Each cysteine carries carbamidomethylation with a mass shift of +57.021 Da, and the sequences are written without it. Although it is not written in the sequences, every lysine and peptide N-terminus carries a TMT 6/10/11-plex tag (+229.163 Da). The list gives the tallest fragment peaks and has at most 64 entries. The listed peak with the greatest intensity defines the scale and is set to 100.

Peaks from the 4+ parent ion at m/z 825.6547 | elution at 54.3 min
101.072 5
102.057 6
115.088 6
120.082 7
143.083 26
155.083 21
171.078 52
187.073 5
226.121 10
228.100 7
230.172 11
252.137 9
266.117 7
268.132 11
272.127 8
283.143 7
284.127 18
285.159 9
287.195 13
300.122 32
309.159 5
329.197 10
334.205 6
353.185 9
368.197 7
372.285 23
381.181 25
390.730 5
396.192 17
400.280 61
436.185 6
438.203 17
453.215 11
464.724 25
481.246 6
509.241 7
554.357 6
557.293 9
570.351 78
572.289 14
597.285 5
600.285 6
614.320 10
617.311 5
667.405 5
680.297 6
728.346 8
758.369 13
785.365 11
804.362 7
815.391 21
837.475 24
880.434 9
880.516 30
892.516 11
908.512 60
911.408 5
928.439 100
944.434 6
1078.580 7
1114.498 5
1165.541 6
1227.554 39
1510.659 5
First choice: GLP(+15.99)GPP(+15.99)GAP(+15.99)GPQGFQGPPGEP(+15.99)GEP(+15.99)GGSGPMGPR
Match confidence: likely
Other candidates: -
Measured neutral mass: 3298.590 Da
Assigned peaks: 329.197 y3 | 557.293 y5 | 614.320 y6 | 758.369 y8 | 815.391 y9 | 928.439 y10 | 464.724 y10^2 | 1114.498 y12 | 1227.554 y13 | 804.362 y17^2 | 287.195 b1 | 400.280 b2 | 570.351 b4 | 667.405 b5 | 837.475 b7 | 908.512 b8 | 1078.580 b10 | 597.285 y6-NH3 | 911.408 y10-NH3 | 372.285 a2 | 880.516 a8 | 143.083 int. P(+15.99)G-CO | 155.083 int. GP | 171.078 int. P(+15.99)G | 187.073 int. GE | 226.121 int. PQ | 228.100 int. P(+15.99)GG | 252.137 int. GPP | 266.117 int. PGE-H2O | 268.132 int. P(+15.99)GP | 283.143 int. GPQ | 284.127 int. PGE | 300.122 int. GEP(+15.99) | 309.159 int. GPPG | 381.181 int. P(+15.99)GPP(+15.99) | 396.192 int. P(+15.99)GPQ | 438.203 int. P(+15.99)GPP(+15.99)G | 453.215 int. P(+15.99)GPQG | 509.241 int. P(+15.99)GPP(+15.99)GA | 600.285 int. P(+15.99)GPQGF | 101.072 Imm-Q | 102.057 Imm-E | 120.082 Imm-F | 230.172 whole tag

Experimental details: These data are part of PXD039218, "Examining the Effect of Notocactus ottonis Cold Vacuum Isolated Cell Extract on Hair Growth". Topical application of a cactus (Notocactus ottonis) cell extract, minoxidil (positive control) or vehicle was tested for hair growth in mice. Back skin was sampled at 1, 2 and 3 weeks for TMT-based proteomics. Sample conditions: organism: Mus musculus; material: skin; treatment: vehicle (propylene glycol, ethanol, water); time: 1 week; fraction: 4. Enzyme: trypsin. Mass spectrometer: Q Exactive. Fragmentation method: HCD.